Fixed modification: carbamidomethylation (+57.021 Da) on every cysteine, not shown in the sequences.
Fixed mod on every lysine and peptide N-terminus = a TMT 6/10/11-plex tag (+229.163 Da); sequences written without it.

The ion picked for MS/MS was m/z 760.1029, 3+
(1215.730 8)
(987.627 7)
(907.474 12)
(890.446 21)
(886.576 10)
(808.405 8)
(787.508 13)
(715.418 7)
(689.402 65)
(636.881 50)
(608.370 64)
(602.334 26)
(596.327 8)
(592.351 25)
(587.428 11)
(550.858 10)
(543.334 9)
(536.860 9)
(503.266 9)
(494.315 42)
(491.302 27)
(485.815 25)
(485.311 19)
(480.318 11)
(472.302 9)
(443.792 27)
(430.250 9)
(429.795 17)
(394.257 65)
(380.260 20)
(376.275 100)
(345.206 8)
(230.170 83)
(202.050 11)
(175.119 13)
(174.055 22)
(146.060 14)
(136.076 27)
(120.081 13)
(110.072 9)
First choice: KAEVTLDGVW(diox)PTDK, probable, 90%
Calculated mass: 2277.2825 Da; Explained intensity: 71%; Backbone bonds with an ion: 12 of 13; From protein: Nuclear pore complex protein Nup98-Nup96 (Nup98, Q6PFD9); Precursor neutral mass: 2277.287 Da
What each peak is: [(376.275, "y1"), (491.302, "y2"), (592.351, "y3"), (689.402, "y4"), (345.206, "y4^2"), (907.474, "y5"), (587.428, "b1"), (787.508, "b3"), (394.257, "b3^2"), (886.576, "b4"), (443.792, "b4^2"), (987.627, "b5"), (494.315, "b5^2"), (550.858, "b6^2"), (1215.730, "b7"), (608.370, "b7^2"), (636.881, "b8^2"), (890.446, "y5-NH3"), (485.311, "b5-H2O^2"), (230.170, "intact tag")]

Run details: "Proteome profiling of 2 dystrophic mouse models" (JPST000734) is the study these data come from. The sample analysed here came from Mus musculus. The sample: strain: C57BL/6 background; material: tibialis anterior muscle; health: mixed: healthy and Duchenne muscular dystrophy models; multiplexed genotypes: wild type, mdx, mdx52 (3 mice each); fraction: IEF fraction 51. Cleaved with trypsin. The instrument was Q Exactive, and the fragmentation method was HCD.